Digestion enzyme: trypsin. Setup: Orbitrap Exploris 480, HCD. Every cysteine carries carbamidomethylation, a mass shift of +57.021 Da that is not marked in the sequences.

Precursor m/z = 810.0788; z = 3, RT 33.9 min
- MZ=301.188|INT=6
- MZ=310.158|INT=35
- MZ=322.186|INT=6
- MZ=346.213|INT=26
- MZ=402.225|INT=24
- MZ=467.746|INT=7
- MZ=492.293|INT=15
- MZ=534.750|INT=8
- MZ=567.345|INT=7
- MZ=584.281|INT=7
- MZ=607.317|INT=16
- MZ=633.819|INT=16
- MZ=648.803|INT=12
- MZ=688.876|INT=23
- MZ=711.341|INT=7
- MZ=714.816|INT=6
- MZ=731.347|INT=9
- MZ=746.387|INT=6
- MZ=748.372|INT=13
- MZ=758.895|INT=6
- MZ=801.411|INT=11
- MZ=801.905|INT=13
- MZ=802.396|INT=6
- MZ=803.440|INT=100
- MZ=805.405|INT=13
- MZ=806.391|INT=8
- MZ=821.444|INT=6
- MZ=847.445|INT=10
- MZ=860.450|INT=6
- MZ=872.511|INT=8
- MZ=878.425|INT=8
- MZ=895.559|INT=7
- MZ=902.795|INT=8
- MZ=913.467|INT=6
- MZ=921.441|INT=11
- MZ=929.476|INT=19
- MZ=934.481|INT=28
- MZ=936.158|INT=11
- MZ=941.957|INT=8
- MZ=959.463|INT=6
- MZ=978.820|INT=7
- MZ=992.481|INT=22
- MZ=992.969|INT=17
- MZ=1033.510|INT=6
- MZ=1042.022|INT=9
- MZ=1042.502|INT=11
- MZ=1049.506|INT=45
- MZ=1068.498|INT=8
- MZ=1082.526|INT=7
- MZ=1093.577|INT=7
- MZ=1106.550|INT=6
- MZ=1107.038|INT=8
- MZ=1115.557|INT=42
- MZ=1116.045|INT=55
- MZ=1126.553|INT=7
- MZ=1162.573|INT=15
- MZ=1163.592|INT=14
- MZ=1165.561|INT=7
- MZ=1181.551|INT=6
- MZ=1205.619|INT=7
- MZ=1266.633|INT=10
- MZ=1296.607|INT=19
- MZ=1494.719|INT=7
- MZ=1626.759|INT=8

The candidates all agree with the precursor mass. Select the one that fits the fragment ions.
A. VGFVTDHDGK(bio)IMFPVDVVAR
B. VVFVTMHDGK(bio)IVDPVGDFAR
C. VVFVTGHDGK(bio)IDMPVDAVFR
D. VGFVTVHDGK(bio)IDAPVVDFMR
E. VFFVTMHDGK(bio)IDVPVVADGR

C. The matched b and y ions number 2 for A, 5 for B, 18 for C, 8 for D and 0 for E.

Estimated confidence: 0.90
Ions assigned:
m/z 322.186: y2
m/z 346.213: b3
m/z 402.225: y7²⁺
m/z 467.746: y8²⁺
m/z 492.293: y4
m/z 607.317: y5
m/z 633.819: b10²⁺
m/z 758.895: y11²⁺
m/z 803.440: y7
m/z 934.481: y8
m/z 941.957: y15²⁺
m/z 992.481: y16²⁺
m/z 1033.510: y17-NH3²⁺
m/z 1042.022: y17²⁺
m/z 1049.506: y9
m/z 1106.550: y18-H2O²⁺
m/z 1107.038: y18-NH3²⁺
m/z 1115.557: y18²⁺
m/z 1162.573: y10
m/z 1266.633: b10
m/z 1494.719: b12